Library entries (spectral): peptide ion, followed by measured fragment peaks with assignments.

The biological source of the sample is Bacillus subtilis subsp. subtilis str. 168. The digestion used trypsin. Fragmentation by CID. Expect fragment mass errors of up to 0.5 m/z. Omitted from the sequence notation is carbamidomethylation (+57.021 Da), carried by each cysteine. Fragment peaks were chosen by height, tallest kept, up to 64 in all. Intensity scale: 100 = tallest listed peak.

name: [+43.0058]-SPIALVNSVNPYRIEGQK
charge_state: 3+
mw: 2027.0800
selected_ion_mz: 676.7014
mass,Abundance,annotation
341.19,3,b3
412.26,5,b4
525.40,3,b5
552.91,8,y9^2
563.43,3,
575.57,5,
587.36,3,
588.40,3,
590.37,3,
595.60,3,
598.70,3,
602.40,8,y10^2
604.49,3,
605.69,3,
624.21,6,
627.50,7,
632.81,9,
633.45,100,y17^3
634.30,4,
636.26,4,
637.35,3,
641.54,8,
645.74,9,y11^2
648.38,5,
649.66,4,
650.42,4,
653.35,5,
654.63,14,
655.52,7,
656.54,5,
658.55,13,
659.43,11,
661.81,23,
662.54,48,
664.41,4,
665.46,10,
667.68,22,
702.90,19,y12^2
738.53,4,b7
743.72,3,
752.49,15,y13^2
775.32,3,
784.01,4,
804.57,3,
807.00,3,
808.96,13,y14^2
810.17,4,
811.38,6,
814.65,3,
819.71,6,
825.16,5,
835.67,4,
844.57,16,y15^2
848.93,3,
855.30,4,
860.10,3,
867.82,4,
888.99,3,
893.85,3,
903.26,3,
906.70,4,
919.39,3,
936.39,3,
949.66,4,
$$$$
Certainty: strong, 90%

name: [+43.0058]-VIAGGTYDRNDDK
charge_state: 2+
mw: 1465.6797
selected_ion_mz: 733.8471
mass,Abundance,annotation
256.20,5,b2
262.13,10,y2
327.24,5,b3
441.14,3,
469.23,3,
506.34,3,
525.39,3,
542.29,4,
544.38,4,
562.08,6,
570.90,11,y10^2
585.04,3,
597.68,3,
606.25,18,y11^2
607.01,4,
632.60,3,
647.37,16,y5
648.42,4,y5 isotope
654.11,4,
660.81,3,
663.00,39,y12^2
672.48,4,
673.44,3,
678.42,4,
680.77,3,
681.66,3,
687.27,3,
690.47,22,
691.50,8,
698.57,6,
701.57,3,
702.66,4,
703.53,10,
704.47,3,
712.46,100,
713.47,3,
715.48,16,
716.42,34,
717.49,7,
719.75,3,
721.96,5,
724.75,15,p-18^2
725.52,39,
762.41,6,y6
925.50,5,y7
994.36,4,
1026.58,5,y8
1083.56,9,y9
1084.66,3,y9 isotope
1123.67,3,
1140.60,16,y10
1141.56,6,y10 isotope
1162.73,3,
1163.71,3,
1188.89,4,
1189.68,4,
1194.56,5,y11-17
1205.69,24,b11
1206.69,8,b11 isotope
1211.61,12,y11
1212.64,7,y11 isotope
1303.64,3,b12-17
1320.66,8,b12
1321.68,3,b12 isotope
$$$$
Certainty: strong, 85%

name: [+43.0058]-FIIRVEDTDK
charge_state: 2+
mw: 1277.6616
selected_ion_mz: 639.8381
mass,Abundance,annotation
363.22,29,y3
377.14,10,
448.36,5,
466.42,7,
476.25,8,
478.34,9,y4
494.31,5,
525.94,5,
544.76,5,
567.70,7,
568.81,5,
573.41,4,b4
578.29,4,
582.31,6,
588.71,5,
595.86,5,
596.58,6,
607.56,4,
608.65,7,
609.58,11,
618.41,100,
619.61,7,
621.60,10,
622.37,25,
623.40,4,
624.80,11,
625.48,16,
627.72,13,
628.69,4,
630.78,41,p-18^2
631.51,57,
680.68,5,
683.15,6,
706.41,4,y6
726.57,5,
747.57,5,
757.51,4,
783.69,8,
785.82,8,
795.71,5,
801.55,19,b6
802.46,8,b6 isotope
803.59,4,
829.57,4,
841.60,10,
852.27,17,
853.32,4,
856.88,7,
857.69,5,
862.67,5,
873.59,10,
885.25,5,
888.36,4,
899.59,12,b7-17
916.56,54,b7
917.55,11,b7 isotope
954.75,6,
975.61,5,y8
1015.68,5,
1017.64,5,b8
1089.76,4,
1115.62,6,b9-17
1132.68,18,b9
1133.64,6,b9 isotope
$$$$
Certainty: strong, 85%

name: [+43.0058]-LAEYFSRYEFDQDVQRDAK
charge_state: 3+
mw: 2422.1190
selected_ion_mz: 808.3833
mass,Abundance,annotation
480.36,16,y8^2
499.28,6,
611.44,12,y10^2
617.51,6,y5
690.00,13,y16^3
712.47,5,
716.49,7,y6
720.94,6,
726.78,49,y17-18^3
733.00,5,
742.42,10,
756.58,18,y18^3
765.64,6,
772.49,5,
773.75,6,
781.82,6,
786.28,18,
787.11,21,
788.08,13,
789.18,6,
790.45,11,
791.44,9,
793.53,37,
794.36,46,
797.10,23,b12^2
798.10,7,
831.47,6,y7
846.40,5,
879.33,9,y14^2
899.19,5,
925.12,7,
934.31,5,
935.41,6,
943.76,7,
952.48,14,y15^2
959.82,5,
964.13,5,
970.41,5,
972.71,10,
975.62,6,
984.77,5,
1025.36,12,
1034.04,13,y16^2
1034.70,11,
1040.94,11,
1041.92,5,
1073.43,5,b8
1074.41,5,
1080.75,5,
1082.16,22,
1089.69,37,y17-18^2
1095.27,77,
1096.08,6,
1098.87,16,y17^2
1103.79,100,b17^2
1117.50,6,
1125.52,5,
1131.15,10,
1134.09,9,y18^2
1134.74,8,
1139.32,21,b18^2
1202.76,7,
1464.75,9,b11
1707.75,5,b13
$$$$
Certainty: strong, 85%